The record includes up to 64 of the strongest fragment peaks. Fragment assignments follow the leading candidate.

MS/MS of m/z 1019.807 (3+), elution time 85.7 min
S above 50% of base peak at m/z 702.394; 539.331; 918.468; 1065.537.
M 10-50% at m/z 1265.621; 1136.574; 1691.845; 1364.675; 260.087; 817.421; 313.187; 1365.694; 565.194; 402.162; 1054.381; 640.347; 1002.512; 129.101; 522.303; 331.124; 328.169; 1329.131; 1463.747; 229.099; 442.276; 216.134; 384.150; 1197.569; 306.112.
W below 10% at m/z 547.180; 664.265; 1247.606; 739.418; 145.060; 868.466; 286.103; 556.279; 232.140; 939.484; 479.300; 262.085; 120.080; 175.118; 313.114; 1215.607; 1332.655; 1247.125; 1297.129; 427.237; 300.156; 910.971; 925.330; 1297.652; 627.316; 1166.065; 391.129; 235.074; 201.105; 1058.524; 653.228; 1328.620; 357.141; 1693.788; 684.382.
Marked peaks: y1 +R = 175.118, y2 +G = 232.140, y4 +PL = 442.276, y5 +P = 539.331, y6 +Y = 702.394, y7 +D = 817.421, y8 +T = 918.468, y9 +F = 1065.537, y10 +A = 1136.574, y11 +E = 1265.621, y12 +V = 1364.675, y13 +V = 1463.747, y15 +PM = 1691.845, y18^2 +PSK = 1002.512, y21^2 +NM(ox)E = 1197.569, y22^2 +V = 1247.125, y23^2 +M(diox) = 1328.620, b2 +SG = 145.060, b3 +D = 260.087, b4 +A = 331.124, b5 +A = 402.162, b6 +M(diox) = 565.194, b7 +V = 664.265, b9 +NM(ox) = 925.330, b10 +E = 1054.381, y5-17 = 522.303, y11-18 = 1247.606, y19-17^2 = 1058.524, b4-18 = 313.114, b5-18 = 384.150, b6-18 = 547.180, internal PM-28 = 201.105, internal SK = 216.134, internal PM = 229.099, internal AM(diox) = 235.074, internal NM(ox) = 262.085, internal VEA = 300.156, internal AAM(diox) = 306.112, internal PSK = 313.187, internal PMV = 328.169, internal NM(ox)E = 391.129, internal PMVV = 427.237, internal PMVVE = 556.279, internal PMVVEA = 627.316, internal PSKPMV = 640.347, imm(F) = 120.080, y23^2 isotope = 1329.131
Candidate peptides:
  SGDAAM(diox)VNM(ox)EPSKPMVVEAFTDYPPLGR	high
Molecular formula: C131H205N33O45S3
Calculated mass: 3056.3929 Da
Explained intensity: 87%
Backbone bonds with an ion: 21 of 27
Protein: Elongation factor 1-alpha (TGME49_286420, A0A125YKL3)
Residues: 382-409
Observed mass: 3056.399 Da
Residues the ladder does not order: S1-G2, N8-M9, P11-K13, P14-M15, P25-L26

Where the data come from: The biological material was derived from Toxoplasma gondii ME49. Sample conditions: strain: ME49; extract: in-gel tryptic digest. The peptides come from proteins digested with trypsin. The peptides were measured on Orbitrap Eclipse.